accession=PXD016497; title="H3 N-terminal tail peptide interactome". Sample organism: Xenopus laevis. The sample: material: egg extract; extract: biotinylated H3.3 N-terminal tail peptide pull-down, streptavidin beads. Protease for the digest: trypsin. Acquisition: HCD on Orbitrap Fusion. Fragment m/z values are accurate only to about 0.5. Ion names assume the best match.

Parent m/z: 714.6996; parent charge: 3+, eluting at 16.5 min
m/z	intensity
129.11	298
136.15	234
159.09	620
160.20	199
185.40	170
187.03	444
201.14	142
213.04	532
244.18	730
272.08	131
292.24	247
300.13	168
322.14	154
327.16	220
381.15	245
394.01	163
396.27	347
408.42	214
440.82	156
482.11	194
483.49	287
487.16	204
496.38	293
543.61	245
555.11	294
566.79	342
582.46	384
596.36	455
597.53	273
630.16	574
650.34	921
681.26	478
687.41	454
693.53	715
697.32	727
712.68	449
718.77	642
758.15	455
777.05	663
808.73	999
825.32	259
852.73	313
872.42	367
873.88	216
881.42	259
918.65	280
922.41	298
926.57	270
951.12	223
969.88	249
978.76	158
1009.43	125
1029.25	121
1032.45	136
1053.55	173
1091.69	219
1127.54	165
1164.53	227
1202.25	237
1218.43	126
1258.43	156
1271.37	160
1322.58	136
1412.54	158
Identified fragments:
y1-H2O+	129.11
a2+	159.09
b2+	187.03
y2+	244.18
a3+	272.08
b3+	300.13
y3+	381.15
y13++	808.73
y14++	872.42
b15++	881.42
y15++	922.41
y16++	978.76
y8+	1053.55
Putative peptide: SVLVKDTQAM[Oxidation]KEMHFHPK
Match confidence: 75%
Could also be: SVLVKDTQAMKEM[Oxidation]HFHPK (prob. 20%)
The fragments leave the site open.
Measured neutral mass: 2141.077 Da